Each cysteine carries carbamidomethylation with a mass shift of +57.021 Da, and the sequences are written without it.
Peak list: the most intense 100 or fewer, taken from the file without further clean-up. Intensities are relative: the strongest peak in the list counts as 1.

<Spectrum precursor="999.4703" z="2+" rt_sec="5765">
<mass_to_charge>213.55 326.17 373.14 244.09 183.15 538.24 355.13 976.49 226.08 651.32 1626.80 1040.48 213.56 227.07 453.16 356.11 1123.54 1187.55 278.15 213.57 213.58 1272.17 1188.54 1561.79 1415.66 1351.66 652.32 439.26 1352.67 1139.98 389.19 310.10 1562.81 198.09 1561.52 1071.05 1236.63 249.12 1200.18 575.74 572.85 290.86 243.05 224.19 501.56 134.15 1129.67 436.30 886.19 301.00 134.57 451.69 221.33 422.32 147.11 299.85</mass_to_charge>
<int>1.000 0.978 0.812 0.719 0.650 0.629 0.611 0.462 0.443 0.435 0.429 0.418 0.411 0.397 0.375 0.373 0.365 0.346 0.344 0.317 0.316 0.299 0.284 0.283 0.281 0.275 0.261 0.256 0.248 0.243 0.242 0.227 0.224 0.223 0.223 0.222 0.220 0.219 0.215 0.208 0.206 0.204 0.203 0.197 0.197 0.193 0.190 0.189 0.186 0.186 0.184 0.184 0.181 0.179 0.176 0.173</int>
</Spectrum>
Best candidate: QDEPIDLFM(ox)IEIMEMK 99%
Modified residues: oxidation on M9 | Calculated mass: 1996.9196 Da | Precursor mass error: +3.2 ppm | Intensity explained: 52% | Bonds covered: 9 of 15 | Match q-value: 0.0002 | From protein: T-complex protein 1 subunit zeta (CCT6A, P40227) | Order taken from the database: Q1-D2, P4-I5, D6-L7, M9-E11, M13-E14
Peak annotations: y1 147.11, b2-H2O 226.08, b2-NH3 227.07, b2 244.09, y2 278.15, int PID 326.17, b3-H2O 355.13, b3-NH3 356.11, b3 373.14, y3-H2O 389.19, int PIDL 439.26, b4-NH3 453.16, y4 538.24, y5 651.32, y5+i 652.32, y8-CH4SO 976.49, y8 1040.48, y9 1187.55, y11-CH4SO 1351.66, y11-CH4SO+i 1352.67, y11 1415.66, y13-CH4SO 1561.79, y13-CH4SO+i 1562.81

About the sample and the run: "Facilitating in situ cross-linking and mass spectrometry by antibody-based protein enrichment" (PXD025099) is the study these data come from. Material from Homo sapiens was analysed. Experimental condition: treatment: no cross-linker; extract: anti-CCT antibody immunoprecipitation. Digested with trypsin. Fragmentation was carried out by HCD, with Q Exactive HF as the instrument.